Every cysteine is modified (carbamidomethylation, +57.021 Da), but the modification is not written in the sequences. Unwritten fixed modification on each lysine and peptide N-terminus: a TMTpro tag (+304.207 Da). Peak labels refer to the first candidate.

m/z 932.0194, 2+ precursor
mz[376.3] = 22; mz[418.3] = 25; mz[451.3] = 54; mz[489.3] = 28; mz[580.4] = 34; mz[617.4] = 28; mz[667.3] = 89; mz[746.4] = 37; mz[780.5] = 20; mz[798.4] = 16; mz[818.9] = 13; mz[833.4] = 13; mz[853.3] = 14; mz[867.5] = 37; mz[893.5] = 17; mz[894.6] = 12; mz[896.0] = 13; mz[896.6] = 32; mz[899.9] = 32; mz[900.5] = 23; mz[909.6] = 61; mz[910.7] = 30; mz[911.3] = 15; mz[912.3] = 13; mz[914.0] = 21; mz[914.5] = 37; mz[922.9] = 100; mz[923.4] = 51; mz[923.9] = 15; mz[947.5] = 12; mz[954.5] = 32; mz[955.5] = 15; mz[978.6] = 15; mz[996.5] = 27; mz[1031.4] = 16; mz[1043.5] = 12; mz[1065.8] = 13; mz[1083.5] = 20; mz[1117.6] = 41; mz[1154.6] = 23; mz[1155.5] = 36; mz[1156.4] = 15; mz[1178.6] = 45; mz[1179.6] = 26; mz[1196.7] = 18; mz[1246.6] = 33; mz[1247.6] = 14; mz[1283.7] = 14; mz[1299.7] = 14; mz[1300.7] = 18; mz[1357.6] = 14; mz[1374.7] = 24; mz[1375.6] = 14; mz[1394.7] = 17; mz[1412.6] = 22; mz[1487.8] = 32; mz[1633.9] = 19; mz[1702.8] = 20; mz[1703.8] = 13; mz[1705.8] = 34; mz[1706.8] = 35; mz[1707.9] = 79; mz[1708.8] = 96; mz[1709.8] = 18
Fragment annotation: 451.3 is y1+ | 580.4 is y2+ | 667.3 is y3+ | 780.5 is y4+ | 867.5 is y5+ | 954.5 is y6+ | 1117.6 is y7+ | 1246.6 is y8+ | 1374.7 is y9+ | 1487.8 is y10+ | 376.3 is b1+ | 489.3 is b2+ | 617.4 is b3+ | 746.4 is b4+ | 909.6 is b5+ | 996.5 is b6+ | 1083.5 is b7+ | 1196.7 is b8+ | 1283.7 is b9+ | 1412.6 is b10+ | 1357.6 is y9-NH3+ | 1178.6 is b8-H2O+ | 1394.7 is b10-H2O+ | 922.9 is precursor-H2O++ | 910.7 is b5+ iso1 | 955.5 is y6+ iso1 | 1247.6 is y8+ iso1 | 1375.6 is y9+ iso1
Candidate: ALQEYSSISEK, 0.99
PTMs: only the fixed ones | Calculated monoisotopic mass: 1862.0282 Da | Error: -2.1 ppm | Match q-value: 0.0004

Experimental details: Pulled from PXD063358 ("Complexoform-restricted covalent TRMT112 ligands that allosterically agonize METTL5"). The sample was obtained from Homo sapiens. Conditions of this sample: strain: Ramos; material: cells; extract: streptavidin enrichment of probe-labelled proteins (protein-directed ABPP); method: TMT multiplex, MS3, Orbitrap; multiplexed conditions: DMSO or competitors FWG-1A, FWG-1B, FWG-2A, FWG-2B (50 µM, 3 h) followed by alkyne probes FWG-3A, FWG-3B, FWG-4A, FWG-4B (10 µM, 1 h); fraction: 07. Protease used: trypsin. Method used for fragmentation: CID. The fragment scans are low resolution (about ±0.5 m/z).